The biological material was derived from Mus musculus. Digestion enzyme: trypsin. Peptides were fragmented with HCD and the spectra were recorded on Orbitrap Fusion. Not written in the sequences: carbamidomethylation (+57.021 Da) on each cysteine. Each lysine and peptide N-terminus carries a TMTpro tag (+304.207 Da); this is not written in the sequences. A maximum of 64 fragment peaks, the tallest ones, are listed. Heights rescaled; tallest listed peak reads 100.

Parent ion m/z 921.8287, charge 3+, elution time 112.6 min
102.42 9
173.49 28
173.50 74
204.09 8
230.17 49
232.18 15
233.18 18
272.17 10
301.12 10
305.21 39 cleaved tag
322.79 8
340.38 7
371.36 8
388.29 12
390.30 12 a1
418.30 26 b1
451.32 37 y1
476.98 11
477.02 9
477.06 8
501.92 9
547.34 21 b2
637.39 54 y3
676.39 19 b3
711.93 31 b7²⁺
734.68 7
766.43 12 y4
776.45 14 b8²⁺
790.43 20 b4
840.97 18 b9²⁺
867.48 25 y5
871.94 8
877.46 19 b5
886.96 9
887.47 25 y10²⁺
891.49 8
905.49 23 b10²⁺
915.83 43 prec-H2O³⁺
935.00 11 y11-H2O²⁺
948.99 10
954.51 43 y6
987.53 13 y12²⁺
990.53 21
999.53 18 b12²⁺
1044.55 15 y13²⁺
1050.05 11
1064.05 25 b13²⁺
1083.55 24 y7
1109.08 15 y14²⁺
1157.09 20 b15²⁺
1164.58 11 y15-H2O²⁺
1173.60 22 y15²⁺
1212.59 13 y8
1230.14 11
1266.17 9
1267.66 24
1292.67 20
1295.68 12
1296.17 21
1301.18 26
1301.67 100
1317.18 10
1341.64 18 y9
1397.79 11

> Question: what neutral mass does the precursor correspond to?
2762.464 Da, from (m/z − 1.00728) × 3.

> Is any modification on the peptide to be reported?
Nope.

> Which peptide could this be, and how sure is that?
IEENSLKEEESTEGEK
Confidence: near certain, 99%